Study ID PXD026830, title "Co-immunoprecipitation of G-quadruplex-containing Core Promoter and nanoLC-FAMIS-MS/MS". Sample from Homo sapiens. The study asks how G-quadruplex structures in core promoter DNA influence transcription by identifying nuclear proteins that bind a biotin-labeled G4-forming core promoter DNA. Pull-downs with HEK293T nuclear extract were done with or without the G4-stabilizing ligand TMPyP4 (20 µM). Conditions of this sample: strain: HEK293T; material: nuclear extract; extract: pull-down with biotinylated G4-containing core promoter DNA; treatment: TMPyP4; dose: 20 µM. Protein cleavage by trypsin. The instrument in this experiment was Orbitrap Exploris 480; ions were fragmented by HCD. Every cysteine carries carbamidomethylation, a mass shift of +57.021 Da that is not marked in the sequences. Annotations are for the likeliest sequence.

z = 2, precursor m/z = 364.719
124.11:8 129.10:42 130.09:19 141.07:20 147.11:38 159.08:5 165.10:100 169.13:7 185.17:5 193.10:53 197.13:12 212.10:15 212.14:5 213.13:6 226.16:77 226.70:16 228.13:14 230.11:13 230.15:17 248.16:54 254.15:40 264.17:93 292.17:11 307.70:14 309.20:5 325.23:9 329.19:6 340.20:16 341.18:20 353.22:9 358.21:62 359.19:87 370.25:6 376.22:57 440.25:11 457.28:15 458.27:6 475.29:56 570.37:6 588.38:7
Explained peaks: 129.10 y1-H2O+; 130.09 y1-NH3+; 141.07 b2-H2O+; 147.11 y1+; 159.08 b2+; 212.14 y2-H2O+; 213.13 y2-NH3+; 230.15 y2+; 254.15 b3-H2O+; 340.20 y3-H2O+; 341.18 y3-NH3+; 353.22 b4-H2O+; 358.21 y3+; 440.25 y4-NH3+; 457.28 y4+; 570.37 y5+
Peptide: GTLVQT[Dehydrated]K (70%) / GT[Dehydrated]LVQTK (10%) / anything else (20%)
The peaks do not settle the modification site.
Measured neutral mass: 727.423 Da